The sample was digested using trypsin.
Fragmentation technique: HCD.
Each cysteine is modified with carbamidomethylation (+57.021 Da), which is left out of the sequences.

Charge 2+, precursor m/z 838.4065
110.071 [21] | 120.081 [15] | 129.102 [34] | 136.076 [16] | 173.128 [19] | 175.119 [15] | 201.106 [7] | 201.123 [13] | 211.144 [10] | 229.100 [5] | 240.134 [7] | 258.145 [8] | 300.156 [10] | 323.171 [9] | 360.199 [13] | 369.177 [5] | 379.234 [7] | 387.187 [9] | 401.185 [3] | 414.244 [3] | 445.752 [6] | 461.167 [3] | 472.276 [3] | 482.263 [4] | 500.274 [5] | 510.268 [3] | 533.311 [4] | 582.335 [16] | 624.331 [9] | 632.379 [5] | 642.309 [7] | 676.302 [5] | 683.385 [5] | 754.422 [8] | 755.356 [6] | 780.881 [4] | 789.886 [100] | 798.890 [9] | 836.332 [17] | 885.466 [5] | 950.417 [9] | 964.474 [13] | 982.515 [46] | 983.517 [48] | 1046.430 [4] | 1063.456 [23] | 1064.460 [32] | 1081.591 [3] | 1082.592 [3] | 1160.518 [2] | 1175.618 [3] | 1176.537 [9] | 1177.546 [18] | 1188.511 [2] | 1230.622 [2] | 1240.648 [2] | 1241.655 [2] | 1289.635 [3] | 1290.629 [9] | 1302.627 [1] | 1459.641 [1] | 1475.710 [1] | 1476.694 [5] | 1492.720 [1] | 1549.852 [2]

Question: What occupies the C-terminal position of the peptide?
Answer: That is arginine (R).

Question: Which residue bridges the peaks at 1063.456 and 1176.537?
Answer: With a residue mass of 113.084, leucine or isoleucine (L/I) matches the gap of 113.081.

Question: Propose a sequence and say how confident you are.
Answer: SLGELINICSNDGQR [almost certain]

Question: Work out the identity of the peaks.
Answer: 1063.456 y9, 173.128 a2, 836.332 y7, 175.119 y1, 201.123 b2, 360.199 y3, 300.156 internal-LGE, 1176.537 y10, 387.187 b4, 258.145 b3, 240.134 b3-H2O, 676.302 y6, 369.177 b4-H2O, 500.274 b5, 482.263 b5-H2O, 1046.430 y9-NH3, 472.276 a5, 1289.635 y11